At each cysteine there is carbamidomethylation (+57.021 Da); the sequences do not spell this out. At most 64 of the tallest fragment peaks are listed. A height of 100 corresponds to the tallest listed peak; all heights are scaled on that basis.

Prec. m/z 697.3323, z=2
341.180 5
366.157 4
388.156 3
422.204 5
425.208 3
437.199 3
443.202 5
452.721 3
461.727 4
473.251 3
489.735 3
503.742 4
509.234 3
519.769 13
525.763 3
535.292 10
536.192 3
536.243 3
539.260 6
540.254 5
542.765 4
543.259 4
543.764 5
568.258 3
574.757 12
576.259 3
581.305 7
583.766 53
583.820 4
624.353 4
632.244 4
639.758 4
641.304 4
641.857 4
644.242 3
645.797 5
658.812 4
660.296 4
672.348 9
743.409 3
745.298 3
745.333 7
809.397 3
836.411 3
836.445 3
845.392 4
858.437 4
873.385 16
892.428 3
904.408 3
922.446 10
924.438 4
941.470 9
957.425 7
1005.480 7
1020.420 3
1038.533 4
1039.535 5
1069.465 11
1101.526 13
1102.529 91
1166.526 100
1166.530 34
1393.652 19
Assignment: NIPM(+15.99)SYHIQM(+15.99)K - very strong
Modifications: oxidation on M4 and oxidation on M10 | Precursor error: -2.1 ppm | Bonds covered: 6 of 10 | Protein: Alpha-2-macroglobulin-like isoform X1 (LOC113058412, A0A6P6LBY7) | Location: 1396-1406 | Precursor neutral mass: 1392.650 Da | Order not fixed by the main ion series: N1-I2, S5-Y6, Q9-K11
Fragment matches: 422.20: y3 | 452.72: y7-H2O++ | 461.73: y7++ | 535.29: y4 | 574.76: y9-H2O++ | 583.77: y9++ | 632.24: int(PM(+15.99)SYH) | 672.35: y5 | 745.33: int(PM(+15.99)SYHI) | 922.45: y7 | 1005.48: y8-CH4SO | 1069.47: y8 | 1102.53: y9-CH4SO | 1166.53: y9 | 1393.65: precursor

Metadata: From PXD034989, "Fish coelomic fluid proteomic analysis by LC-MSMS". For digestion, trypsin was used. MS instrument: timsTOF Pro.